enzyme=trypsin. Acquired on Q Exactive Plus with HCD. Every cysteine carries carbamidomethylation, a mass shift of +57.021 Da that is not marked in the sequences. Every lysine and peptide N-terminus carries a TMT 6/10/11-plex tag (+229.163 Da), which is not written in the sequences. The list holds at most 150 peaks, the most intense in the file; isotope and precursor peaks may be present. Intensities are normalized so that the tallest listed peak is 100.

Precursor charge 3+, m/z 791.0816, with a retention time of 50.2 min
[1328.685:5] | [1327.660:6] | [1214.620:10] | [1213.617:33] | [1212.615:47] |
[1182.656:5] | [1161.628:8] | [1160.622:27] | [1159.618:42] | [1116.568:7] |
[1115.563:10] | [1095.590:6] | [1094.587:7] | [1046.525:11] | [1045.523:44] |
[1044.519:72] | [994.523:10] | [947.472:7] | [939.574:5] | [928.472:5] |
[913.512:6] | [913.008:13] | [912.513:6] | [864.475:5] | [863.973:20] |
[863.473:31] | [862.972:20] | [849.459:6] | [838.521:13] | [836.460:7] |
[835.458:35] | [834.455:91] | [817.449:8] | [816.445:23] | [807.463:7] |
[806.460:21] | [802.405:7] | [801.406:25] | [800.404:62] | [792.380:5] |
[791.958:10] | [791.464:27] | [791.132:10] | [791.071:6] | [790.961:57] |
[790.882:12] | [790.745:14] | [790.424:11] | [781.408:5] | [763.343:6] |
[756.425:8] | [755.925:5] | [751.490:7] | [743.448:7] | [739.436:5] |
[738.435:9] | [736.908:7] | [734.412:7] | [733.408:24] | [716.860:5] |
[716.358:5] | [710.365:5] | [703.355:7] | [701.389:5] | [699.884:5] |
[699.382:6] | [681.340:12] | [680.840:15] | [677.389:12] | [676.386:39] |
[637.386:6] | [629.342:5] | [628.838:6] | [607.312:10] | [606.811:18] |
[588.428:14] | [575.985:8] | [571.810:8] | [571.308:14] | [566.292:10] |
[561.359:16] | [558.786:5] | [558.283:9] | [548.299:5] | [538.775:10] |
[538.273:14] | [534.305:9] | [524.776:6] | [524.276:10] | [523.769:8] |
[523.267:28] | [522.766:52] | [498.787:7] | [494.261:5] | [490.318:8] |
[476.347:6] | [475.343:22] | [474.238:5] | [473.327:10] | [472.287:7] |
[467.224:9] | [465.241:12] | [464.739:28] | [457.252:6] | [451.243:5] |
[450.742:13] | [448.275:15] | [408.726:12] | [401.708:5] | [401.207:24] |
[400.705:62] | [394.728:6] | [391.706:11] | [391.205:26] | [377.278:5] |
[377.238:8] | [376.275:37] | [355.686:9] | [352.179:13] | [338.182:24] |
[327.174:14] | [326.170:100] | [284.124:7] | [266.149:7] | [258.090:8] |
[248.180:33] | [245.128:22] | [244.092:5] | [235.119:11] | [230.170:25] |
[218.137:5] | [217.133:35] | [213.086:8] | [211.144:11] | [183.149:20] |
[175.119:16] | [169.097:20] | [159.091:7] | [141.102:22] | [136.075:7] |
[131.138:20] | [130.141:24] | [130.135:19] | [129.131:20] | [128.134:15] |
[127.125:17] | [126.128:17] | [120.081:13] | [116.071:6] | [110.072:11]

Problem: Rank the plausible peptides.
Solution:
  FALDGTPLDPAPFPHVEYR: very strong

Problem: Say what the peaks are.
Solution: immonium H = 110.072; immonium F = 120.081; tag reporter = 126.128; tag reporter = 127.125; tag reporter = 128.134; tag reporter = 129.131; tag reporter = 130.135; tag reporter = 130.141; tag reporter = 131.138; immonium Y = 136.075; int(PA-CO) = 141.102; int(PA) = 169.097; y1 = 175.119; int(PL-CO) = 183.149; int(PL) = 211.144; int(DP) = 213.086; int(PF-CO) = 217.133; int(PF-CO) iso1 = 218.137; cleaved tag = 230.170; int(PH) = 235.119; int(PF) = 245.128; int(PAP) = 266.149; int(DPA) = 284.124; int(PLD) = 326.170; int(PLD) iso1 = 327.174; y2 = 338.182; y5²⁺ = 352.179; b1 = 377.238; y6²⁺ = 400.705; y6²⁺ iso1 = 401.207; y6²⁺ iso2 = 401.708; b2 = 448.275; y3 = 467.224; y7²⁺ = 474.238; int(PLDPA) = 494.261; y8²⁺ = 522.766; y8²⁺ iso1 = 523.267; y8²⁺ iso2 = 523.769; y9²⁺ = 558.283; y9²⁺ iso1 = 558.786; b3 = 561.359; y4 = 566.292; y10²⁺ = 606.811; y10²⁺ iso1 = 607.312; b4 = 676.386; b4 iso1 = 677.389; y5 = 703.355; b5 = 733.408; b5 iso1 = 734.412; y6 = 800.404; y6 iso1 = 801.406; y6 iso2 = 802.405; a6 = 806.460; a6 iso1 = 807.463; b6-H2O = 816.445; b6-H2O iso1 = 817.449; b6 = 834.455; b6 iso1 = 835.458; b6 iso2 = 836.460; y7 = 947.472; y8 = 1044.519; y8 iso1 = 1045.523; y8 iso2 = 1046.525; y9 = 1115.563; y9 iso1 = 1116.568; b9 = 1159.618; b9 iso1 = 1160.622; b9 iso2 = 1161.628; y10 = 1212.615; y10 iso1 = 1213.617; y10 iso2 = 1214.620